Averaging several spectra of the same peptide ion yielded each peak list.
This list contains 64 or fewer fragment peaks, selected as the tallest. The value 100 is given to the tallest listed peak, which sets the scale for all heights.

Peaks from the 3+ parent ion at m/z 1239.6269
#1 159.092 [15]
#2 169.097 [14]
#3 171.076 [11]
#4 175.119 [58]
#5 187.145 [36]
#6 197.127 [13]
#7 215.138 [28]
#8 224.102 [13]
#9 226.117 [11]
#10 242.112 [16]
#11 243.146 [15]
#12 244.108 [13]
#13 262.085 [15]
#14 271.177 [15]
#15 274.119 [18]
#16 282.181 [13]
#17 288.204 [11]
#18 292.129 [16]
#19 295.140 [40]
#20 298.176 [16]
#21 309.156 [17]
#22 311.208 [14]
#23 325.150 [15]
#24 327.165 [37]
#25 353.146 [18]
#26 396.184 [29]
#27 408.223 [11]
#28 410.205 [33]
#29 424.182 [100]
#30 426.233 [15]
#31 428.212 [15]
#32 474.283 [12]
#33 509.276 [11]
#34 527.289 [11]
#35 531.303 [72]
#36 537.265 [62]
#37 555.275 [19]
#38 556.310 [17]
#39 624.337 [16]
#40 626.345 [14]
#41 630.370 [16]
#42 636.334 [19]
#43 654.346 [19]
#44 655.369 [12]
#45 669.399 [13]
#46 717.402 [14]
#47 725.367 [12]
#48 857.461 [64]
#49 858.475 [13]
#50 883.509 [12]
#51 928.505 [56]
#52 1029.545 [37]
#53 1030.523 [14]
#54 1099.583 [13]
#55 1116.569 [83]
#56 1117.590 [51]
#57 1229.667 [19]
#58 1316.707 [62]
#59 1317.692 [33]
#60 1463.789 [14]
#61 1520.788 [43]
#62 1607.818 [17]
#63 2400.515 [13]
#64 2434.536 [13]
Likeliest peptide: ESGPALVKPTQTLTLTC(cam)TFSGFSLSTAGM(ox)SVGWIR
Assignment confidence: 55%
Not ruled out: anything else (prob. 45%)
Assigned peaks: 175.119 is y1; 288.204 is y2; 474.283 is y3; 531.303 is y4; 630.370 is y5; 717.402 is y6; 555.275 is b6; 654.346 is b7; 271.177 is y2-NH3; 857.461 is y8-CH4SO; 928.505 is y9-CH4SO; 1029.545 is y10-CH4SO; 1116.569 is y11-CH4SO; 1229.667 is y12-CH4SO; 1316.707 is y13-CH4SO; 1520.788 is y15-CH4SO; 1607.818 is y16-CH4SO; 353.146 is b4-H2O; 424.182 is b5-H2O; 537.265 is b6-H2O; 636.334 is b7-H2O; 527.289 is a6; 626.345 is a7; 224.102 is internal SGP-H2O; 226.117 is internal GPA; 242.112 is internal SGP; 274.119 is internal FSG-H2O; 282.181 is internal PAL; 292.129 is internal FSG; 309.156 is internal PTQ-H2O; 327.165 is internal PTQ; 428.212 is internal PTQT; 159.092 is imm(W); 858.475 is y8-CH4SO iso1; 1117.590 is y11-CH4SO iso1; 1317.692 is y13-CH4SO iso1

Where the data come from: These are HCD spectra.